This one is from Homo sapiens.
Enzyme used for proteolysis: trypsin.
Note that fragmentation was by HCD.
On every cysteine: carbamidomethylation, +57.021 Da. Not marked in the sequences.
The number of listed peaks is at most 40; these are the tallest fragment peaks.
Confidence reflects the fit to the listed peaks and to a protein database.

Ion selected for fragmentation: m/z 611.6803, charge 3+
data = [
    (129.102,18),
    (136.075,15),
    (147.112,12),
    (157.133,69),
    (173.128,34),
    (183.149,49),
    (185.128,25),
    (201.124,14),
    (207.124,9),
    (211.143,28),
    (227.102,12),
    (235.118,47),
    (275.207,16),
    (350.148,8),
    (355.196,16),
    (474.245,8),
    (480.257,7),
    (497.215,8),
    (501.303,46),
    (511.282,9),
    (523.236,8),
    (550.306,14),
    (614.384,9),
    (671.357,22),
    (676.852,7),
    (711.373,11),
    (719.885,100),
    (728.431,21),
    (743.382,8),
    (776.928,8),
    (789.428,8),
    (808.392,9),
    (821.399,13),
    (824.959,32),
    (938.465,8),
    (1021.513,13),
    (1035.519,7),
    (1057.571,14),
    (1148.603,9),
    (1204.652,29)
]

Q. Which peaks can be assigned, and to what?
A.
- y12++, 719.885
- a2, 157.133
- int LP-CO, 183.149
- int PH, 235.118
- y4, 501.303
- y14++, 824.959
- y10, 1204.652
- int LP, 211.143
- b2, 185.128
- y11++, 671.357
- y6, 728.431
- y1-H2O, 129.102
- int PEK, 355.196
- y2, 275.207
- y14+++, 550.306
- y1, 147.112
- int PE, 227.102
- y12-NH3++, 711.373
- int PH-CO, 207.124
- y5, 614.384
- int PHFD, 497.215

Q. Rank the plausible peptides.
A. ALPLPHFDTINLPEKK
Confidence: 0.99